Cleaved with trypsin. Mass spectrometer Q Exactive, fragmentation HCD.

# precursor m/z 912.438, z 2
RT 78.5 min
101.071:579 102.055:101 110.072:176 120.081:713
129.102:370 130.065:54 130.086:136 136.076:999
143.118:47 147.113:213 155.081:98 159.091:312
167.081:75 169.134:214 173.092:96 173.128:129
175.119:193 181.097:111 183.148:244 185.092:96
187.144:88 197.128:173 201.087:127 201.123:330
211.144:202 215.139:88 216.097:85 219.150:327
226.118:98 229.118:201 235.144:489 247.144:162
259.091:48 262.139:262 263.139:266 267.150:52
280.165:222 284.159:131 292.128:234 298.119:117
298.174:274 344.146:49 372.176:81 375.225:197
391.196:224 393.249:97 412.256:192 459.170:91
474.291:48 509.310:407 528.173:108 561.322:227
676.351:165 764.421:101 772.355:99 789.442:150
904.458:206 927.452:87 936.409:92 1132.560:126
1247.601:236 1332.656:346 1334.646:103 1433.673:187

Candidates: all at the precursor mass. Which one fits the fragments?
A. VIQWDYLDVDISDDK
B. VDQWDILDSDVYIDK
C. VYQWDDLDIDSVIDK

C, namely VYQWDDLDIDSVIDK. Looking at matched b and y ions, we get 4 for A, 3 for B and 13 for C.

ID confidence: very high
Ions assigned: Imm-Q at 101.071, y1-H2O at 129.102, y1-NH3 at 130.086, Imm-Y at 136.076, y1 at 147.113, Imm-W at 159.091, a2 at 235.144, y2 at 262.139, b2 at 263.139, internal DDL at 344.146, y3 at 375.225, b3 at 391.196, internal DDLD at 459.170, y4 at 474.291, y5 at 561.322, y6 at 676.351, y13-H2O 2+ at 772.355, y7 at 789.442, y8 at 904.458, y10 at 1132.560, y11 at 1247.601, y12 at 1433.673